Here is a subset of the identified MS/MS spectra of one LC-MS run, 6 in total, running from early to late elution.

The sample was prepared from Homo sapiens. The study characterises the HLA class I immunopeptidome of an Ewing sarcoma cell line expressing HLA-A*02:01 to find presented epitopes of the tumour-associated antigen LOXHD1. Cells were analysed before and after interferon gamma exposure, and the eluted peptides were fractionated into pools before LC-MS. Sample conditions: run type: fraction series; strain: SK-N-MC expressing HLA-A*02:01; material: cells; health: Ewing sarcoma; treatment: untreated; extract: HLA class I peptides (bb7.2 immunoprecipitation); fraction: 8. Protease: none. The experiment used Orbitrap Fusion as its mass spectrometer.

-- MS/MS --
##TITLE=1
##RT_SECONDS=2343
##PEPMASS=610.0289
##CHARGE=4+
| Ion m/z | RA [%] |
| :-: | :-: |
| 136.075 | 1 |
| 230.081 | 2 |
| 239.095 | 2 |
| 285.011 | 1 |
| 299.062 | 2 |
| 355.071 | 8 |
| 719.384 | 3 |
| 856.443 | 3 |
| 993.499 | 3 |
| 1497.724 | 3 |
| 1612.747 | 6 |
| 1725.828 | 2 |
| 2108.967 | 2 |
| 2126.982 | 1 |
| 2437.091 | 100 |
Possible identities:
* YM(ox)QDSAIDSSSKDHHWSRGTL: very likely
Precursor mass error: +4.1 ppm
Cleavages seen: 7 of 20
Protein's organism: Homo sapiens
Neutral mass: 2436.086 Da
Stretches of unproven order: Y1-M2, Q3-A6, S9-D13, W16-L21
Fragment ions:
| m/z | ion |
|---|---|
| 719.384 | y6 |
| 856.443 | y7 |
| 993.499 | y8 |
| 1497.724 | y13 |
| 1612.747 | y14 |
| 1725.828 | y15 |
| 2126.982 | y19 |
| 2108.967 | y19-H2O |
| 2437.091 | p |
| 136.075 | imm(Y) |

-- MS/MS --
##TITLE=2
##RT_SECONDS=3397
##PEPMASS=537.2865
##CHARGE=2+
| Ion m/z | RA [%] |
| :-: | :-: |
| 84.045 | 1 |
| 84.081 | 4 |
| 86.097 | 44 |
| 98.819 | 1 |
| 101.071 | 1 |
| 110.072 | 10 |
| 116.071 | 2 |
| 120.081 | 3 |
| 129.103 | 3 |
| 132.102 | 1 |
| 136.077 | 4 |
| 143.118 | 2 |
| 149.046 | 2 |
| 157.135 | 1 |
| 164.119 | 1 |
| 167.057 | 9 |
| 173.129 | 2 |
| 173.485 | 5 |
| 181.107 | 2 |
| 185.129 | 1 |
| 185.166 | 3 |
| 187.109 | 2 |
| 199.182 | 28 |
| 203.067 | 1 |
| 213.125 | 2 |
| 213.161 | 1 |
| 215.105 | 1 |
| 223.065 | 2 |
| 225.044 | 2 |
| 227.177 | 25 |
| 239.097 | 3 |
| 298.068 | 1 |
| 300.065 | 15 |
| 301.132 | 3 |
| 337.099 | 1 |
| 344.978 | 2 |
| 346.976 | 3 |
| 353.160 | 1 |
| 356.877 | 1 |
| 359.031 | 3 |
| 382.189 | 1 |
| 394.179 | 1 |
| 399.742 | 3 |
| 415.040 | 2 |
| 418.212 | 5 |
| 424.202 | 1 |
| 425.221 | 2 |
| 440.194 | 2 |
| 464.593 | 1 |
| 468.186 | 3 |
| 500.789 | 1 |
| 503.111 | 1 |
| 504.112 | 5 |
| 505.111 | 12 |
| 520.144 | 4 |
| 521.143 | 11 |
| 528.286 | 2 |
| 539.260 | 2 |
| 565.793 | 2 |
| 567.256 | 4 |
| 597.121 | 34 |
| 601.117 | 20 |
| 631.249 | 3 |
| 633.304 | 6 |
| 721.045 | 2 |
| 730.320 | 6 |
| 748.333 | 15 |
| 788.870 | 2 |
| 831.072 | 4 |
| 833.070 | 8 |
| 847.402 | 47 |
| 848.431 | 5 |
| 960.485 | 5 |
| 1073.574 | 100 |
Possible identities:
* LLVDSQHYV: near certain
Precursor mass error: +2.9 ppm
Cleavages seen: 5 of 8
Protein's organism: Homo sapiens
Neutral mass: 1072.558 Da
Stretches of unproven order: S5-Q6, H7-V9
Fragment ions:
| m/z | ion |
|---|---|
| 418.212 | y3 |
| 633.304 | y5 |
| 748.333 | y6 |
| 847.402 | y7 |
| 424.202 | y7++ |
| 960.485 | y8 |
| 227.177 | b2 |
| 730.320 | y6-H2O |
| 199.182 | a2 |
| 528.286 | p-H2O++ |
| 1073.574 | p |
| 353.160 | internal SQH |
| 468.186 | internal DSQH |
| 84.045 | imm(Q-NH3) |
| 86.097 | imm(L/I) |
| 101.071 | imm(Q) |
| 110.072 | imm(H) |
| 136.077 | imm(Y) |

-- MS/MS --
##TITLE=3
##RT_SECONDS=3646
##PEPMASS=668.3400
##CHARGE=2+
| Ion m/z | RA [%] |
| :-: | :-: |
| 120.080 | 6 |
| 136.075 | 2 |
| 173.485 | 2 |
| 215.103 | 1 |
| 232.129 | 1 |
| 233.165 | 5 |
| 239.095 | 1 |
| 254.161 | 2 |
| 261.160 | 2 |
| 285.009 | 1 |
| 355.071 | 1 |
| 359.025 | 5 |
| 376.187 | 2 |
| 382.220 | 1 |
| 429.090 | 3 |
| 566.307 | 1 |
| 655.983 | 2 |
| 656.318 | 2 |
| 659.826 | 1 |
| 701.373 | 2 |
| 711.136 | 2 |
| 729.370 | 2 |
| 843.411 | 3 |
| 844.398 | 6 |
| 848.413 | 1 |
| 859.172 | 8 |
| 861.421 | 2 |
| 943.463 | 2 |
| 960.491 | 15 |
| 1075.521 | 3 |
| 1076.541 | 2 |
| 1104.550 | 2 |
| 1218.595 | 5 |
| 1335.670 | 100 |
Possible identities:
* FLDPRQPSYNV: very likely
Precursor mass error: +2.7 ppm
Cleavages seen: 4 of 10
Protein's organism: Homo sapiens
Neutral mass: 1334.665 Da
Stretches of unproven order: F1-L2, P4-Y9
Fragment ions:
| m/z | ion |
|---|---|
| 232.129 | y2 |
| 960.491 | y8 |
| 1075.521 | y9 |
| 261.160 | b2 |
| 376.187 | b3 |
| 1104.550 | b9 |
| 1218.595 | b10 |
| 215.103 | y2-NH3 |
| 943.463 | y8-NH3 |
| 233.165 | a2 |
| 659.826 | p-NH3++ |
| 1335.670 | p |
| 382.220 | internal PRQ |
| 566.307 | internal PRQPS |
| 729.370 | internal PRQPSY |
| 120.080 | imm(F) |
| 136.075 | imm(Y) |

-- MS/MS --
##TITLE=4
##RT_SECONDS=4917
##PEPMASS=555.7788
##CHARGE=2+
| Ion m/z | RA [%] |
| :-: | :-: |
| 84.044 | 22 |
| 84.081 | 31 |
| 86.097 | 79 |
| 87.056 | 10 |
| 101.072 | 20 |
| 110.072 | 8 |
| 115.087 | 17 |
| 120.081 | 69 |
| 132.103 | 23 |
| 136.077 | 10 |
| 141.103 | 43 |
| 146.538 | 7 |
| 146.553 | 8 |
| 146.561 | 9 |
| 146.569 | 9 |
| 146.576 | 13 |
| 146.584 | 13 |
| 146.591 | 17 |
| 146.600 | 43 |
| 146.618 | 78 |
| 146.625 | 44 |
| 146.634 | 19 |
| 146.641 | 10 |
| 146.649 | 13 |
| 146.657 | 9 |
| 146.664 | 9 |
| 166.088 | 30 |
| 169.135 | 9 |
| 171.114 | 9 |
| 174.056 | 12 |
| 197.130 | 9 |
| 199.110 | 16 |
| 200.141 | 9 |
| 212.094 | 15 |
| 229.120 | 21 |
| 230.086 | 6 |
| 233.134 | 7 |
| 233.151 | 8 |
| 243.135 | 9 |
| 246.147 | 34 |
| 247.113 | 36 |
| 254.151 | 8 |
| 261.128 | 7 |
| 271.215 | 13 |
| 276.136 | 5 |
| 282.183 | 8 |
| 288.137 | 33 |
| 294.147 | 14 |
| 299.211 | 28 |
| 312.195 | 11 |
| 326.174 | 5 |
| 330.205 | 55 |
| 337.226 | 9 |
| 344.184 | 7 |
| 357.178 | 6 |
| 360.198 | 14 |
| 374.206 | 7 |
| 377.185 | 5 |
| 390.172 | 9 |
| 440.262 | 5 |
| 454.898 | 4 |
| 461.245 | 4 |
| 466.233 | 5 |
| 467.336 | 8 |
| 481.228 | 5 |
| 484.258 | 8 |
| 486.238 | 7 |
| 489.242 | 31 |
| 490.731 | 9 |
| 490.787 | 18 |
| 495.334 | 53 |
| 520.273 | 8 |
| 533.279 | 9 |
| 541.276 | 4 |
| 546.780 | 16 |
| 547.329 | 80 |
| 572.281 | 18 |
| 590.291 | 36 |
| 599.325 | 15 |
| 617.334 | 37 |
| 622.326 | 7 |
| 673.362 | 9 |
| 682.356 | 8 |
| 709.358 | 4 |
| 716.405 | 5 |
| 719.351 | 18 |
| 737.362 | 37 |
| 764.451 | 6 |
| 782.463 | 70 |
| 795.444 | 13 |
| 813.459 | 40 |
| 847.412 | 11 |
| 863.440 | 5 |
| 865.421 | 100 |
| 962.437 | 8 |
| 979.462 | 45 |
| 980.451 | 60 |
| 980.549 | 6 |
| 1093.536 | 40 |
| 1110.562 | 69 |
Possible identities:
* VM(ox)LETFQNL: near certain
Precursor mass error: +0.3 ppm
Cleavages seen: 7 of 8
Protein's organism: Homo sapiens
Neutral mass: 1109.543 Da
Stretches of unproven order: V1-M2
Fragment ions:
| m/z | ion |
|---|---|
| 132.103 | y1 |
| 246.147 | y2 |
| 374.206 | y3 |
| 622.326 | y5 |
| 247.113 | b2 |
| 360.198 | b3 |
| 489.242 | b4 |
| 590.291 | b5 |
| 737.362 | b6 |
| 865.421 | b7 |
| 979.462 | b8 |
| 229.120 | y2-NH3 |
| 357.178 | y3-NH3 |
| 572.281 | b5-H2O |
| 673.362 | b6-CH4SO |
| 719.351 | b6-H2O |
| 847.412 | b7-H2O |
| 962.437 | b8-NH3 |
| 461.245 | a4 |
| 546.780 | p-H2O++ |
| 1110.562 | p |
| 326.174 | internal LET-H2O |
| 344.184 | internal LET |
| 377.185 | internal TFQ |
| 390.172 | internal M(ox)LE |
| 84.044 | imm(E-H2O) |
| 86.097 | imm(L/I) |
| 87.056 | imm(N) |
| 101.072 | imm(Q) |
| 120.081 | imm(F) |

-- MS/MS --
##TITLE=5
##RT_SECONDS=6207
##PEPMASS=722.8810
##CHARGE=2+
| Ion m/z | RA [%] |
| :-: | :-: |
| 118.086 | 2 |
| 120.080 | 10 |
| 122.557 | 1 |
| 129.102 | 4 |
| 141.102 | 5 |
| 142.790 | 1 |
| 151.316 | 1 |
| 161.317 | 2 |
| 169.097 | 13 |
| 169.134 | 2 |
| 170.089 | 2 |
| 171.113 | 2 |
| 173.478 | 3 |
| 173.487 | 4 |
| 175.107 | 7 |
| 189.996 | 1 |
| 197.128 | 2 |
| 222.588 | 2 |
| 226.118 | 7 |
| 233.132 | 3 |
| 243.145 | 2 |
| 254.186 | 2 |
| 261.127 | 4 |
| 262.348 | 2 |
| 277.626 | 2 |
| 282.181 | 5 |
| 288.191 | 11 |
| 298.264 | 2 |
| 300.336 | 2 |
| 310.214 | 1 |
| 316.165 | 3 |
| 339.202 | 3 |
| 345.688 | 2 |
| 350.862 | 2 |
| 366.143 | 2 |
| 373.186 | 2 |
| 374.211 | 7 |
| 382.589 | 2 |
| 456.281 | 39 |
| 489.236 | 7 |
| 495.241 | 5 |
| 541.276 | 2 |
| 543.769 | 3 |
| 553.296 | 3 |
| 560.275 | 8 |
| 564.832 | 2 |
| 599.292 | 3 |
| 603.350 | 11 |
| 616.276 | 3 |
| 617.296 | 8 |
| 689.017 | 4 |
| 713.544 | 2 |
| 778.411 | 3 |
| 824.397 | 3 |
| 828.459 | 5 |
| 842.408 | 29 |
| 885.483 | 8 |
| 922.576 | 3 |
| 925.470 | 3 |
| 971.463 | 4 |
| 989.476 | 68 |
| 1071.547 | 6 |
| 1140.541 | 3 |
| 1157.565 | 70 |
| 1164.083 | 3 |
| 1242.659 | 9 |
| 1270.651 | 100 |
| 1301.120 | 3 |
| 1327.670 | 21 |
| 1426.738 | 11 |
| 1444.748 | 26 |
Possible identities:
* M(ox)LLDAGPQFPAIGV: near certain
Precursor mass error: +2.9 ppm
Cleavages seen: 10 of 13
Protein's organism: Homo sapiens
Neutral mass: 1443.747 Da
Stretches of unproven order: M1-L2, P7-Q8, P10-A11
Fragment ions:
| m/z | ion |
|---|---|
| 118.086 | y1 |
| 175.107 | y2 |
| 288.191 | y3 |
| 456.281 | y5 |
| 603.350 | y6 |
| 828.459 | y8 |
| 885.483 | y9 |
| 1071.547 | y11 |
| 261.127 | b2 |
| 374.211 | b3 |
| 489.236 | b4 |
| 560.275 | b5 |
| 617.296 | b6 |
| 842.408 | b8 |
| 989.476 | b9 |
| 1157.565 | b11 |
| 1270.651 | b12 |
| 1327.670 | b13 |
| 197.128 | b2-CH4SO |
| 310.214 | b3-CH4SO |
| 553.296 | b6-CH4SO |
| 778.411 | b8-CH4SO |
| 824.397 | b8-H2O |
| 971.463 | b9-H2O |
| 1140.541 | b11-NH3 |
| 233.132 | a2 |
| 1242.659 | a12 |
| 1444.748 | p |
| 141.102 | internal PA-CO |
| 169.097 | internal PA |
| 171.113 | internal IG |
| 226.118 | internal PQ |
| 282.181 | internal PAI |
| 316.165 | internal FPA |
| 339.202 | internal PAIG |
| 373.186 | internal PQF |
| 541.276 | internal PQFPA |
| 120.080 | imm(F) |

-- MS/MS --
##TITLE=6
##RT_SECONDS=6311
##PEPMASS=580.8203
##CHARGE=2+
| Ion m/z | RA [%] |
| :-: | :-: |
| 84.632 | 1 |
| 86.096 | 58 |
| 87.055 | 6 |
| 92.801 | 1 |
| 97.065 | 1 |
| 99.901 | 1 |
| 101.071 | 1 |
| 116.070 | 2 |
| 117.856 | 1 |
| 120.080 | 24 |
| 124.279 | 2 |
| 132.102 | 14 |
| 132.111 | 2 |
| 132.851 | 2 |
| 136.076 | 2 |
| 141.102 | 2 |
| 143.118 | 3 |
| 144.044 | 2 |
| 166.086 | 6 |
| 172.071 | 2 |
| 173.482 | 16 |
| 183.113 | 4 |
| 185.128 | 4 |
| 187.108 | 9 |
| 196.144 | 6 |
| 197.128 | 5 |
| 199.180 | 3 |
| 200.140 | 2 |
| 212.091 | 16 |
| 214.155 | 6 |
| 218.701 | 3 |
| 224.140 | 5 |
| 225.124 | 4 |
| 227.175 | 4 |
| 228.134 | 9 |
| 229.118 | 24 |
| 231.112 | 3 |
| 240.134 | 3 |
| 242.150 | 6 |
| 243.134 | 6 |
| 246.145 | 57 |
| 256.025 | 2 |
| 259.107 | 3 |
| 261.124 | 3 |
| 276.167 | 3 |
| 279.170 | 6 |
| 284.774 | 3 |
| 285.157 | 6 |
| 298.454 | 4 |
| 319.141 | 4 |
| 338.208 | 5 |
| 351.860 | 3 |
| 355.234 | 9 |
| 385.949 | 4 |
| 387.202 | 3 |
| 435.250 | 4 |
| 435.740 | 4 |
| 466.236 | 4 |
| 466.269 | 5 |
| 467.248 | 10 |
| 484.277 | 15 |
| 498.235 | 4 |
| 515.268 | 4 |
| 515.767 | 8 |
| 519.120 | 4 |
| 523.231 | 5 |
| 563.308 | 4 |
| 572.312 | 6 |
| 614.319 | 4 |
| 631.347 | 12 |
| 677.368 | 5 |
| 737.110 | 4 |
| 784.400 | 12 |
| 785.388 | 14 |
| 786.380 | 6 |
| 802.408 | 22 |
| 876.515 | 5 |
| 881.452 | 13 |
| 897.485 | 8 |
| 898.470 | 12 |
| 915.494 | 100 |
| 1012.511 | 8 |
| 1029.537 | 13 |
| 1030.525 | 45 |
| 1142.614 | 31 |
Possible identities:
* QLLEFNGINL: near certain
Precursor mass error: +2.0 ppm
Cleavages seen: 7 of 9
Protein's organism: Homo sapiens
Neutral mass: 1159.626 Da
Stretches of unproven order: Q1-L2, N6-G7
Fragment ions:
| m/z | ion |
|---|---|
| 132.102 | y1 |
| 246.145 | y2 |
| 677.368 | y6 |
| 242.150 | b2 |
| 355.234 | b3 |
| 484.277 | b4 |
| 631.347 | b5 |
| 802.408 | b7 |
| 915.494 | b8 |
| 1029.537 | b9 |
| 228.134 | y2-H2O |
| 229.118 | y2-NH3 |
| 224.140 | b2-H2O |
| 225.124 | b2-NH3 |
| 338.208 | b3-NH3 |
| 466.269 | b4-H2O |
| 467.248 | b4-NH3 |
| 614.319 | b5-NH3 |
| 784.400 | b7-H2O |
| 785.388 | b7-NH3 |
| 897.485 | b8-H2O |
| 898.470 | b8-NH3 |
| 1012.511 | b9-NH3 |
| 101.071 | a1 |
| 214.155 | a2 |
| 172.071 | internal NG |
| 199.180 | internal LL-CO |
| 227.175 | internal LL |
| 243.134 | internal LE |
| 285.157 | internal NGI |
| 319.141 | internal FNG |
| 86.096 | imm(L/I) |
| 87.055 | imm(N) |
| 120.080 | imm(F) |